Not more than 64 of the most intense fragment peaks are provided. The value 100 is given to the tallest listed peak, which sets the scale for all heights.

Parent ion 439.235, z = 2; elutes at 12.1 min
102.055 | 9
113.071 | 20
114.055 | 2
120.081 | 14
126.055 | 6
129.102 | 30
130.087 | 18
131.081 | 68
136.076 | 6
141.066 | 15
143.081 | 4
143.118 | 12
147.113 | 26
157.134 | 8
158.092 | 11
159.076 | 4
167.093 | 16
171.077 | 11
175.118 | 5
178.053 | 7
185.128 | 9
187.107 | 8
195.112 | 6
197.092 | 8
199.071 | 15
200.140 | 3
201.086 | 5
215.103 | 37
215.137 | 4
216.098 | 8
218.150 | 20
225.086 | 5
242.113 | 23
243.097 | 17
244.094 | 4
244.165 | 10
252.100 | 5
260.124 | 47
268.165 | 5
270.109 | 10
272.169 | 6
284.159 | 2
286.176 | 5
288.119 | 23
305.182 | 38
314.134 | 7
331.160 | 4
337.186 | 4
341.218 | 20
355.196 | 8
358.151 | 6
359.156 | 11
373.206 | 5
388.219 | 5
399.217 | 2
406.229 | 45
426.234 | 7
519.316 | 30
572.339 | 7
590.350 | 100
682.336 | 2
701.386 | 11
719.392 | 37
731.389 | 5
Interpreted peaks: 147.113 -> y1 +K, 218.150 -> y2 +A, 305.182 -> y3 +S, 406.229 -> y4 +T, 519.316 -> y5 +L, 590.350 -> y6 +A, 719.392 -> y7 +E, 159.076 -> b1 +[Carbamidomethyl]-T, 288.119 -> b2 +E, 359.156 -> b3 +A, 129.102 -> y1-18, 130.087 -> y1-17, 200.140 -> y2-18, 388.219 -> y4-18, 572.339 -> y6-18, 701.386 -> y7-18, 270.109 -> b2-18, 131.081 -> a1, 260.124 -> a2, 331.160 -> a3, 157.134 -> int. AL-28, 185.128 -> int. AL, 201.086 -> int. EA, 215.137 -> int. LT, 268.165 -> int. ALT-18, 286.176 -> int. ALT, 373.206 -> int. ALTS, 102.055 -> imm. E
Proposed peptides:
* [Carbamidomethyl]-TEALTSAK, good
Modified residues: carbamidomethylation on the N-terminus
Chemical formula: C36H64N10O15
Monoisotopic mass: 876.4553 Da
Intensity explained: 63%
Backbone bonds with an ion: 7 of 7
Order not fixed by the main ion series: none

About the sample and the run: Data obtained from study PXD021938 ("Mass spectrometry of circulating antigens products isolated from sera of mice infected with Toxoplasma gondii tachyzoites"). The study looks for circulating Toxoplasma gondii antigens in the serum of mice with acute infection with the virulent RH strain. Serum taken 60 h after challenge was immunoprecipitated with anti-excretory-secretory antigen serum and the pulled-down proteins were identified by LC-MS/MS. The single run holds this one pull-down. Conditions of this sample: organism: Mus musculus infected with Toxoplasma gondii; material: serum; treatment: infection with T. gondii RH tachyzoites; time: 60 h post-infection; extract: immunoprecipitation with anti-ESA mouse serum, SDS-PAGE. Digestion of the proteins employed trypsin. For these measurements the instrument was Q Exactive HF.